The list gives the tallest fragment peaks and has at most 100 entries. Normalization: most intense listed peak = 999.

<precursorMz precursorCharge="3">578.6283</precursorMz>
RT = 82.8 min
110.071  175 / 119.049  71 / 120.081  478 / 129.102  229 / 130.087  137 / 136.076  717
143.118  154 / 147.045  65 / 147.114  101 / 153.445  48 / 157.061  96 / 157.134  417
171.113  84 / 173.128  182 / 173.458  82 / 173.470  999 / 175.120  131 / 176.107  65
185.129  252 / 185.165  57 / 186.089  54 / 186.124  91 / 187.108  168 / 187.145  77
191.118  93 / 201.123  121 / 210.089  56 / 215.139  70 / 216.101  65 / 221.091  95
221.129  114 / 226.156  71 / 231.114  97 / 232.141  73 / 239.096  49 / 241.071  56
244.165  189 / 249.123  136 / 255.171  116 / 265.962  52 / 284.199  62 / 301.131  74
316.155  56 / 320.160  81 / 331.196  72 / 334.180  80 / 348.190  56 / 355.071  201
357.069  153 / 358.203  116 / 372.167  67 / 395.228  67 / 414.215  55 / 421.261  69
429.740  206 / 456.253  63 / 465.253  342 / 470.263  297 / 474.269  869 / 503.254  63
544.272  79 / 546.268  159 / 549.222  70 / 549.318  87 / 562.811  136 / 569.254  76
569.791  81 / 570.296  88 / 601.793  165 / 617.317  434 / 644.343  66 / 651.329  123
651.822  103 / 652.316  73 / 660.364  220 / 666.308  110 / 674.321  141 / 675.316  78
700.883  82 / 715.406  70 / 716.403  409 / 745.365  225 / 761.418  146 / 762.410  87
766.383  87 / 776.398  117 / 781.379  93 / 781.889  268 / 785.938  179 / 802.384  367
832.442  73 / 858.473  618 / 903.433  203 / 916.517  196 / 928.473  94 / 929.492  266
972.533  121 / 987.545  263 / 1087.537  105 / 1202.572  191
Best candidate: LAFTVDDNPTK[+58.0055]PTTR
Posterior probability: 75%
Lower-ranked matches: something unlisted (confidence 25%)
Annotated peaks: [(175.12, "y1 +R"), (474.27, "y4 +PTT"), (660.36, "y5 +K[+58.0055]"), (761.42, "y6 +T"), (858.47, "y7 +P"), (429.74, "y7²⁺"), (1087.54, "y9 +DN"), (544.27, "y9²⁺"), (1202.57, "y10 +D"), (601.79, "y10²⁺"), (651.33, "y11²⁺ +V"), (185.13, "b2 +LA"), (456.25, "y4-H2O"), (766.38, "y13-H2O²⁺"), (802.38, "y14-NH3²⁺"), (157.13, "a2"), (320.16, "internal AFT"), (120.08, "imm(F)")]

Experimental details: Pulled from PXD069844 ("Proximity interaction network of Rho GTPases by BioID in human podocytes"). Source species: Homo sapiens. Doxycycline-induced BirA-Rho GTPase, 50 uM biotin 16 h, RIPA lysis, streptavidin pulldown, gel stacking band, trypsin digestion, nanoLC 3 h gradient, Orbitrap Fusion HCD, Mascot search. Recorded for this sample: material: immortalized podocytes, streptavidin pulldown; treatment: BioID bait Rac1; genotype: nucleotide-free mutant. The protease here was trypsin. Note that the instrument was Orbitrap Fusion.